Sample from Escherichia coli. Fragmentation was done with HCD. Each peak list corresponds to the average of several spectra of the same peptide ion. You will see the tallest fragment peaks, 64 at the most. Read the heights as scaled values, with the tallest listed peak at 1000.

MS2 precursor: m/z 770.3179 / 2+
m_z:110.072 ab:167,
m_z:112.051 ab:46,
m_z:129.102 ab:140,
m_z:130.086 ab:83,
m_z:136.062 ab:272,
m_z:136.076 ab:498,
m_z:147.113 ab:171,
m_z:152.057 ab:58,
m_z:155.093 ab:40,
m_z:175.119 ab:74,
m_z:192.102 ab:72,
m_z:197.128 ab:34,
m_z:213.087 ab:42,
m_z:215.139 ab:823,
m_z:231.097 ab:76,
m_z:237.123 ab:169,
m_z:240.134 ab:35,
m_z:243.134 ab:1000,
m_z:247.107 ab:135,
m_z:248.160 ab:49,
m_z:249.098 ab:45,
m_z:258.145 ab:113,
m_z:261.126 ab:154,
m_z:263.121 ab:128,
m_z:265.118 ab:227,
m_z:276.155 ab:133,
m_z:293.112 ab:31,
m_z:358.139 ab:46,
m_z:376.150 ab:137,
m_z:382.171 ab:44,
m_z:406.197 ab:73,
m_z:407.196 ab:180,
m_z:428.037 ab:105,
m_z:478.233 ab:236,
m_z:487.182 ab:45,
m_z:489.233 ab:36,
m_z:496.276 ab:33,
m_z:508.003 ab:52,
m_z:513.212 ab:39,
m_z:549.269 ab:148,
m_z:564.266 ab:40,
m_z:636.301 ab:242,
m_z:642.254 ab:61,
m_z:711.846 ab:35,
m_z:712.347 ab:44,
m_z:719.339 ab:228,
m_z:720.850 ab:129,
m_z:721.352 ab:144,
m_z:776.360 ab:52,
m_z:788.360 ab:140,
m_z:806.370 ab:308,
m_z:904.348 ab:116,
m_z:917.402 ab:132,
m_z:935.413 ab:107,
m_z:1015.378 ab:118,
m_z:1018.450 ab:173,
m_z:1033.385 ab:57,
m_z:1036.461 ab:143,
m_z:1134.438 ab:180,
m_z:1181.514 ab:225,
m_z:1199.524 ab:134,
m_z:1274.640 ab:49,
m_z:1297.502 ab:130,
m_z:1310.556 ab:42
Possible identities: {"IEYTEST[Phospho]SAAMEK": "likely", "IEYTES[Phospho]TSAAMEK": "unlikely", "IEYTESTS[Phospho]AAMEK": "unlikely"}
These differ only in where the modification sits.
Protein: Bifunctional chorismate mutase/prephenate dehydratase (pheA, P0A9J8)
Peak annotations for the leading candidate:
m_z:110.072 ab:167 label:none,
m_z:112.051 ab:46 label:none,
m_z:129.102 ab:140 label:y1-H2O,
m_z:130.086 ab:83 label:y1-NH3,
m_z:136.062 ab:272 label:none,
m_z:136.076 ab:498 label:immonium Y,
m_z:147.113 ab:171 label:y1,
m_z:152.057 ab:58 label:none,
m_z:155.093 ab:40 label:none,
m_z:175.119 ab:74 label:none,
m_z:192.102 ab:72 label:none,
m_z:197.128 ab:34 label:none,
m_z:213.087 ab:42 label:internal TE-H2O,
m_z:215.139 ab:823 label:a2,
m_z:231.097 ab:76 label:internal TE,
m_z:237.123 ab:169 label:internal YT-CO,
m_z:240.134 ab:35 label:none,
m_z:243.134 ab:1000 label:b2,
m_z:247.107 ab:135 label:internal YT-H2O,
m_z:248.160 ab:49 label:none,
m_z:249.098 ab:45 label:none,
m_z:258.145 ab:113 label:y2-H2O,
m_z:261.126 ab:154 label:none,
m_z:263.121 ab:128 label:none,
m_z:265.118 ab:227 label:internal YT,
m_z:276.155 ab:133 label:y2,
m_z:293.112 ab:31 label:internal EY,
m_z:358.139 ab:46 label:none,
m_z:376.150 ab:137 label:none,
m_z:382.171 ab:44 label:none,
m_z:406.197 ab:73 label:b3,
m_z:407.196 ab:180 label:y3,
m_z:428.037 ab:105 label:none,
m_z:478.233 ab:236 label:y4,
m_z:487.182 ab:45 label:none,
m_z:489.233 ab:36 label:b4-H2O,
m_z:496.276 ab:33 label:none,
m_z:508.003 ab:52 label:none,
m_z:513.212 ab:39 label:none,
m_z:549.269 ab:148 label:y5,
m_z:564.266 ab:40 label:none,
m_z:636.301 ab:242 label:none,
m_z:642.254 ab:61 label:none,
m_z:711.846 ab:35 label:none,
m_z:712.347 ab:44 label:none,
m_z:719.339 ab:228 label:y7-H3PO4,
m_z:720.850 ab:129 label:none,
m_z:721.352 ab:144 label:none,
m_z:776.360 ab:52 label:none,
m_z:788.360 ab:140 label:none,
m_z:806.370 ab:308 label:none,
m_z:904.348 ab:116 label:none,
m_z:917.402 ab:132 label:none,
m_z:935.413 ab:107 label:y9-H3PO4,
m_z:1015.378 ab:118 label:y9-H2O,
m_z:1018.450 ab:173 label:none,
m_z:1033.385 ab:57 label:y9,
m_z:1036.461 ab:143 label:y10-H3PO4,
m_z:1134.438 ab:180 label:y10,
m_z:1181.514 ab:225 label:none,
m_z:1199.524 ab:134 label:y11-H3PO4,
m_z:1274.640 ab:49 label:none,
m_z:1297.502 ab:130 label:y11,
m_z:1310.556 ab:42 label:none